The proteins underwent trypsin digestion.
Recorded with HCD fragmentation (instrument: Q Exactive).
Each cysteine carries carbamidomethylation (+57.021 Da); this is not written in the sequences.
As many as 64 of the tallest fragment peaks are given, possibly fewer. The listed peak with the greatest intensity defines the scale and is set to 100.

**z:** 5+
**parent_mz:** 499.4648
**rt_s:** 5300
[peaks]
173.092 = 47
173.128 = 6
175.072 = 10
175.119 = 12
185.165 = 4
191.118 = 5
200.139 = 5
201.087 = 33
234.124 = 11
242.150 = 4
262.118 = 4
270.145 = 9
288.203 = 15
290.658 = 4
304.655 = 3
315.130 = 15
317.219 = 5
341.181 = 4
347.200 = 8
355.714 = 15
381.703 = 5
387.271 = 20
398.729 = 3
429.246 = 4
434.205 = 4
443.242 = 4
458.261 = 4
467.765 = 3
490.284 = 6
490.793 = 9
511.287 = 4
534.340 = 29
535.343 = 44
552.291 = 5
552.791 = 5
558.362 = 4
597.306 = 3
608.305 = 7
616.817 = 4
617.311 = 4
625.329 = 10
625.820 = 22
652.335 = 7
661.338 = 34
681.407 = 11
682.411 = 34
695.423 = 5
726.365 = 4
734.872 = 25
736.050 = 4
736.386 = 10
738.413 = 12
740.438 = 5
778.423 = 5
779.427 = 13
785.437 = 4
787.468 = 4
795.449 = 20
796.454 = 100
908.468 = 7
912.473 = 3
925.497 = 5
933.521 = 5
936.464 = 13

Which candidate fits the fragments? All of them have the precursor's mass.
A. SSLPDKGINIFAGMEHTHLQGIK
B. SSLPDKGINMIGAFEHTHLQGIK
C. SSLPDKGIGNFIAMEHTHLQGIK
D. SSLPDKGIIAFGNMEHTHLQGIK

A fits best.

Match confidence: 0.99
Fragment ions:
mz,ion
175.072,b2
270.145,b3-H2O
317.219,y3
341.181,int(PDK)
458.261,y8-H2O(2+)
511.287,int(PDKGI)
558.362,y5
597.306,y10(2+)
616.817,y11-H2O(2+)
617.311,y11-NH3(2+)
625.329,int(PDKGIN)
625.820,y11(2+)
652.335,y12-H2O(2+)
661.338,y12(2+)
695.423,y6
726.365,b20(3+)
734.872,y13(2+)
736.050,y20(3+)
736.386,y20(3+) iso1
779.427,y7-NH3
796.454,y7
912.473,b9
933.521,y8